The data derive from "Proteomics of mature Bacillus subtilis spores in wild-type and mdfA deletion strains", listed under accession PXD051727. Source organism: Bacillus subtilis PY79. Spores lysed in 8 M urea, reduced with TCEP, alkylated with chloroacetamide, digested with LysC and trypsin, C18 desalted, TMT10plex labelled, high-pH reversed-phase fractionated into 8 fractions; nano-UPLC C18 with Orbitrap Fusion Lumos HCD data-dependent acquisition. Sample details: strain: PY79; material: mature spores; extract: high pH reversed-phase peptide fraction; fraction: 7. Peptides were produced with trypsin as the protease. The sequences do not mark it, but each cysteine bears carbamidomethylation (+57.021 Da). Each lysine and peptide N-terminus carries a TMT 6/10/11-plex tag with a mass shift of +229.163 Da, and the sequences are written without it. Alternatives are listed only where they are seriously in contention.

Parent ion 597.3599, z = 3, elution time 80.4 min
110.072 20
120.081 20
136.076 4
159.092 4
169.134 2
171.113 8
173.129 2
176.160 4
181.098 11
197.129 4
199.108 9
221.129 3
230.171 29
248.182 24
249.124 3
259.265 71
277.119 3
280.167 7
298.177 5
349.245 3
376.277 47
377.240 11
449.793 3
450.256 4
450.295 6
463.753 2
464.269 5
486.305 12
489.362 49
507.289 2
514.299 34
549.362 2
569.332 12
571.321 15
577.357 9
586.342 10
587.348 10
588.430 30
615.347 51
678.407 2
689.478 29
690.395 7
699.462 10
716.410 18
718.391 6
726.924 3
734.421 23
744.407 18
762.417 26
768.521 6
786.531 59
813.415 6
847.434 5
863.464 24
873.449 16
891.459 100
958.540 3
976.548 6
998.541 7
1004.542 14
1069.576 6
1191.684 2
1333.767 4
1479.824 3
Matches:
1. FHTFEIPTVIK (99%)
Monoisotopic mass: 1789.0544 Da | Precursor mass error: +1.9 ppm | Matched intensity: 72% | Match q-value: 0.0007 | Taxon: Bacillus subtilis | Precursor neutral mass: 1789.058 Da
What each peak is:
110.072 20 imm(H)
120.081 20 imm(F)
136.076 4 ?
159.092 4 ?
169.134 2 ?
171.113 8 int. PT-CO
173.129 2 ?
176.160 4 ?
181.098 11 int. PT-H2O
197.129 4 ?
199.108 9 int. PT
221.129 3 int. TF-CO
230.171 29 cleaved tag
248.182 24 ?
249.124 3 int. TF
259.265 71 ?
277.119 3 int. FE
280.167 7 int. PTV-H2O
298.177 5 int. PTV
349.245 3 a1
376.277 47 y1
377.240 11 b1
449.793 3 ?
450.256 4 ?
450.295 6 ?
463.753 2 ?
464.269 5 ?
486.305 12 a2
489.362 49 y2
507.289 2 ?
514.299 34 b2
549.362 2 ?
569.332 12 ?
571.321 15 ?
577.357 9 ?
586.342 10 ?
587.348 10 a3
588.430 30 y3
615.347 51 b3
678.407 2 ?
689.478 29 y4
690.395 7 ?
699.462 10 ?
716.410 18 ?
718.391 6 ?
726.924 3 ?
734.421 23 a4
744.407 18 b4-H2O
762.417 26 b4
768.521 6 y5-H2O
786.531 59 y5
813.415 6 ?
847.434 5 ?
863.464 24 a5
873.449 16 b5-H2O
891.459 100 b5
958.540 3 ?
976.548 6 a6
998.541 7 ?
1004.542 14 b6
1069.576 6 ?
1191.684 2 ?
1333.767 4 ?
1479.824 3 ?